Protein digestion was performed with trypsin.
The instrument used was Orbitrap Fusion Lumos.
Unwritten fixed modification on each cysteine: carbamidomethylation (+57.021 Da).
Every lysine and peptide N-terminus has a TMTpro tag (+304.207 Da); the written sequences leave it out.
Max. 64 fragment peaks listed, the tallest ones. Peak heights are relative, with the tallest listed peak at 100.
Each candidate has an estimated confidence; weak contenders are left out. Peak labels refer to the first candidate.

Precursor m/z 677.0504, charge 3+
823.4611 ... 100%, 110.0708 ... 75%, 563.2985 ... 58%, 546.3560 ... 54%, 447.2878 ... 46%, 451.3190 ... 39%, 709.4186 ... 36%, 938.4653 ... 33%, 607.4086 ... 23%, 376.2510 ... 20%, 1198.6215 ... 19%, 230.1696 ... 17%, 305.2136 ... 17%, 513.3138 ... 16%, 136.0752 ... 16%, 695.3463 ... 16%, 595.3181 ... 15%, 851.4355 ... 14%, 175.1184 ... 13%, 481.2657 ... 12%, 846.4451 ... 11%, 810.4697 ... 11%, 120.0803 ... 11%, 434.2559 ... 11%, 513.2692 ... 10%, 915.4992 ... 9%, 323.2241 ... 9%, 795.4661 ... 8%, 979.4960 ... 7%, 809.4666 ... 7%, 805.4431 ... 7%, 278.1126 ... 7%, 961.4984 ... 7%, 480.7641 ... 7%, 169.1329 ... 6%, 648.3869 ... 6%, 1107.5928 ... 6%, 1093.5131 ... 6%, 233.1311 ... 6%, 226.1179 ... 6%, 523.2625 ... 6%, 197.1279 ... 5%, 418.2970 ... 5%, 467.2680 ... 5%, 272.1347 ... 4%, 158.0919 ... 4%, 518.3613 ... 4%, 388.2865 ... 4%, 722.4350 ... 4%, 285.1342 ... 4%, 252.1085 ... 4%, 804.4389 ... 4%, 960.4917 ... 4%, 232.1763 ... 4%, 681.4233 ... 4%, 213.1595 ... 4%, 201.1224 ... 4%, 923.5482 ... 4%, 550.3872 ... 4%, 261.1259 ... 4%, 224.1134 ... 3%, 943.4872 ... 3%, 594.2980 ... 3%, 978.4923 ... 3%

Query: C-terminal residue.
That is lysine (K).

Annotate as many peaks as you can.
823.4611 b5 | 110.0708 immonium H | 546.3560 b3 | 447.2878 b2 | 451.3190 y1 | 709.4186 b4 | 607.4086 y3 | 376.2510 b1 | 305.2136 tag ion | 136.0752 immonium Y | 120.0803 immonium F | 795.4661 a5 | 809.4666 y5 | 278.1126 internal YN | 480.7641 b6^2 | 1107.5928 b7 | 518.3613 a3 | 722.4350 y4 | 285.1342 internal HF | 252.1085 internal NH | 681.4233 a4 | 201.1224 internal IS | 550.3872 y2 | 224.1134 internal NH-CO | 943.4872 b6-NH3

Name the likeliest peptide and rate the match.
1. AAVYNHFISDGVK	confident

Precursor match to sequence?
A theoretical m/z of 677.0503 puts the error at +0.2 ppm.